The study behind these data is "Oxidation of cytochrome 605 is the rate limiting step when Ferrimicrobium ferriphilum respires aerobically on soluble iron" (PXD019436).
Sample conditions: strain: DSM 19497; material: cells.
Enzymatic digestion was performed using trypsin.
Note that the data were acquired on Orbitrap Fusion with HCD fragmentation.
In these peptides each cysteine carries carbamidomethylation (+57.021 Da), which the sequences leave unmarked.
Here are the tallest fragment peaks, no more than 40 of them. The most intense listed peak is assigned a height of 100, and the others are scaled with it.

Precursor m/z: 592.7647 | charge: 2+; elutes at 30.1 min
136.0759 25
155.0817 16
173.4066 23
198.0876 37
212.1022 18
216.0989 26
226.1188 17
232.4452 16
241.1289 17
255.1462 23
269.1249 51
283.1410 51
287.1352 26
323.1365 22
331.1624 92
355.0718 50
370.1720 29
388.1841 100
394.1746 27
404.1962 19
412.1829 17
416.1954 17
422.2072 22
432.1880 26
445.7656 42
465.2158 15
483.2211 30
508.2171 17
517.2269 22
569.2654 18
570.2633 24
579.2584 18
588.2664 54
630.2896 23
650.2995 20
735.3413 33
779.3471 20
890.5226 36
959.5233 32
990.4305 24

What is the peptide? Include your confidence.
GGTAYFAEGPGAS
Posterior probability: 99%
Alternative assignments: none close

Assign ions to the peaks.
- 388.1841: y5
- 331.1624: y4
- 588.2664: y7
- 283.1410: int. GPGA
- 269.1249: b4-H2O
- 198.0876: b3-H2O
- 370.1720: y5-H2O
- 216.0989: b3
- 432.1880: b5-H2O
- 287.1352: b4
- 136.0759: Imm-Y
- 990.4305: b11-H2O
- 517.2269: y6
- 650.2995: b7-H2O
- 579.2584: b6-H2O
- 212.1022: int. GPG
- 226.1188: int. PGA
- 155.0817: int. GP